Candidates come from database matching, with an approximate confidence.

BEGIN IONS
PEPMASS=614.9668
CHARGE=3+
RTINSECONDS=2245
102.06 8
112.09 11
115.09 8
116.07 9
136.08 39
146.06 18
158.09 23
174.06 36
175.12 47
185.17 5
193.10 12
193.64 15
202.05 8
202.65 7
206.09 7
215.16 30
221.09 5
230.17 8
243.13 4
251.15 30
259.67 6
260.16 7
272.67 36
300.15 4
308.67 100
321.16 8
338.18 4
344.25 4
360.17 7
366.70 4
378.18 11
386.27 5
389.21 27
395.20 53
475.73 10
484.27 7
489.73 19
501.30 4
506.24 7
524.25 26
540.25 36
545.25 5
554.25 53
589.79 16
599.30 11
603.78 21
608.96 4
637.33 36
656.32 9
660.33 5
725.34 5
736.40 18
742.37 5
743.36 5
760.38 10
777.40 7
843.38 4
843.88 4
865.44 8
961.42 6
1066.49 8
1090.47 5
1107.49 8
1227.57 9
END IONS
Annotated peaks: y1 +R (175.12), y2 +Y (338.18), y3 +G (395.20), y4 +E (524.25), y5 +I (637.33), y6 +V (736.40), y7 +E (865.44), y10 +GSW[+31.9898] (1227.57), b1 +[+229.1629]-R (386.27), b1²⁺ (193.64), b2 +D (501.30), b2²⁺ (251.15), b3²⁺ +D (308.67), b5 +GS (760.38), b6²⁺ +W[+31.9898] (489.73), b7 +E (1107.49), b7²⁺ (554.25), b8²⁺ +V (603.78), b9²⁺ +I (660.33), y1-NH3 (158.09), y2-NH3 (321.16), y3-NH3 (378.18), y4-H2O (506.24), y8-NH3 (1066.49), b2-NH3 (484.27), b3-NH3 (599.30), b3-NH3²⁺ (300.15), b4-NH3 (656.32), b5-H2O (742.37), b5-NH3 (743.36), b6-NH3 (961.42), b7-NH3 (1090.47), b7-H2O²⁺ (545.25), parent-H2O³⁺ (608.96), int(GY-CO) (193.10), int(GY) (221.09), int(IE) (243.13), E immonium (102.06), R-NH3 immonium (112.09), Y immonium (136.08), tag ion (230.17)
Interpretation: [+229.1629]-RDDGSW[+31.9898]EVIEGYR
Estimated probability: 0.90
Alternative assignments: none found
Modifications: a TMT 6/10/11-plex tag on the N-terminus and dioxidation on W6
Chemical formula: C76[13C]4H120N21[15N]O28
Explained intensity: 69%
Bonds covered: 11 of 12
Protein match: Glutamate dehydrogenase 1, mitochondrial (Glud1, P26443)
Position in protein: 124-136
Organism: Mus musculus
Measured neutral mass: 1841.879 Da
Residues whose order the peaks leave open: G4-S5

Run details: The sample was sourced from Mus musculus. Conditions of this sample: strain: C57BL/6 background; material: tibialis anterior muscle; health: mixed: healthy and Duchenne muscular dystrophy models; multiplexed genotypes: wild type, mdx, mdx52 (3 mice each); fraction: IEF fraction 29. Digestion of the proteins employed trypsin. Acquired on Q Exactive with HCD.